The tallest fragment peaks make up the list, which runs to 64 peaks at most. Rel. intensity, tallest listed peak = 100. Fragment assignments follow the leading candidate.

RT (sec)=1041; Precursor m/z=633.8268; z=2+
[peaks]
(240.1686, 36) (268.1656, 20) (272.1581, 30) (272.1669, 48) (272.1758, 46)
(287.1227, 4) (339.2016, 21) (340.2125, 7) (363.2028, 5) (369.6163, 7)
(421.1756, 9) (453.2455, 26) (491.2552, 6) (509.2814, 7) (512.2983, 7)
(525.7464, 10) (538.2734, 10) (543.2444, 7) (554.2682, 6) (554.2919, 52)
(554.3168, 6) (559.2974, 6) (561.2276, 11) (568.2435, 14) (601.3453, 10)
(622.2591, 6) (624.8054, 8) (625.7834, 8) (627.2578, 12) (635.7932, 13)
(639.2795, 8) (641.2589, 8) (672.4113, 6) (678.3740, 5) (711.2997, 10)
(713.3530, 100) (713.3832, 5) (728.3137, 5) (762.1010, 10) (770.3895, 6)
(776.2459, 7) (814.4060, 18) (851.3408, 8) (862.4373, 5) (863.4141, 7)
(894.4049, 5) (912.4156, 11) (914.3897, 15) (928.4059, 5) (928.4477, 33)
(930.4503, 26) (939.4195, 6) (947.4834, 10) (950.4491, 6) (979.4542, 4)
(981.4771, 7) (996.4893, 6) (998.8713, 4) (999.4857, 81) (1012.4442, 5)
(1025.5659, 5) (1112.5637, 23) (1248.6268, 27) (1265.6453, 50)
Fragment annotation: 240.1686 a2 | 268.1656 b2 | 272.1758 y2 | 339.2016 b3 | 453.2455 b4 | 554.2919 b5 | 713.3530 y6 | 814.4060 y7 | 862.4373 b8-H2O | 928.4477 y8 | 981.4771 y9-H2O | 999.4857 y9 | 1112.5637 y10
Peptide: [Carbamidomethyl]-PLANTPQTDPR, probability 0.85
PTMs: carbamidomethylation on the N-terminus; Molecular formula: C53H87N17O19; Precursor mass error: +2.1 ppm; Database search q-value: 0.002; Neutral mass: 1265.639 Da

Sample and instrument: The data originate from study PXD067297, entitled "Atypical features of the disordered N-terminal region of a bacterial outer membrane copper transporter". Sample: Caulobacter vibrioides NA1000. Conditions of this sample: strain: NA1000; medium: PYE. Digestion: trypsin. The measurements were made on timsTOF Pro.